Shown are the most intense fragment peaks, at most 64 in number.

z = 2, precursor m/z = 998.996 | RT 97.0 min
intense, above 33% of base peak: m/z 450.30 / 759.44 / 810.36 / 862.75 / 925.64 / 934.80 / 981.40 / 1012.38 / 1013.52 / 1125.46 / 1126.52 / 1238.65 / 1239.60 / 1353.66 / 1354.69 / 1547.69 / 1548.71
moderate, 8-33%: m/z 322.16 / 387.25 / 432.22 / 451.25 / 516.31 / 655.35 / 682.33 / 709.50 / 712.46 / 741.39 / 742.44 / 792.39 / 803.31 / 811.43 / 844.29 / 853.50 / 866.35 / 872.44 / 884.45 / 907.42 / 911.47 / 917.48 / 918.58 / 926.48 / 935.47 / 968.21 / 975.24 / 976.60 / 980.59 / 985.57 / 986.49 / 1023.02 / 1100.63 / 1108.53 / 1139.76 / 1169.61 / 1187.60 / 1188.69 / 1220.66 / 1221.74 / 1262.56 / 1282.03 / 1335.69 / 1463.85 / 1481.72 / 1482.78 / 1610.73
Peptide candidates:
- (cam)-TDLEKDIISDTSGDFRK [0.70]
Measured neutral mass: 1995.977 Da
Peak annotations: b3 at 387.25; y3-H2O at 432.22; y3 at 450.30; y3 M+1 at 451.25; b4 at 516.31; y6 at 709.50; b6-H2O at 741.39; b6-H2O M+1 at 742.44; b6 at 759.44; y7-H2O at 792.39; y7 at 810.36; y7 M+1 at 811.43; y15++ at 862.75; b7 at 872.44; y8-H2O at 907.42; y8 at 925.64; y8 M+1 at 926.48; b8 at 985.57; b8 M+1 at 986.49; y9 at 1012.38; y9 M+1 at 1013.52; y10-NH3 at 1108.53; y10 at 1125.46; y10 M+1 at 1126.52; b10-H2O at 1169.61; b10 at 1187.60; b10 M+1 at 1188.69; y11-H2O at 1220.66; y11-H2O M+1 at 1221.74; y11 at 1238.65; y11 M+1 at 1239.60; y12-H2O at 1335.69; y12 at 1353.66; y12 M+1 at 1354.69; y13 at 1481.72; y13 M+1 at 1482.78; b14 at 1547.69; b14 M+1 at 1548.71; y14 at 1610.73

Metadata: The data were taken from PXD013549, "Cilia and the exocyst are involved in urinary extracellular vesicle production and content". organism=Canis lupus familiaris. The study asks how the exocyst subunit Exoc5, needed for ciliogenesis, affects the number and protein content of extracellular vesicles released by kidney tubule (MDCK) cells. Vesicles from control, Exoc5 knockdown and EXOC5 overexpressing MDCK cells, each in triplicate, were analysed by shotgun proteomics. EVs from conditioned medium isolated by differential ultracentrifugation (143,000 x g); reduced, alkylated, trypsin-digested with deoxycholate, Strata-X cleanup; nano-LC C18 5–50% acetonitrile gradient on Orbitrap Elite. The sample: strain: MDCK; material: extracellular vesicles from conditioned medium; medium: MEM with 5% exosome-depleted FBS; extract: ultracentrifugation pellet, tryptic digest. Digestion enzyme: trypsin. Instrument for these spectra: LTQ Orbitrap Elite. Fragment masses are of low resolution, good to about 0.5 m/z.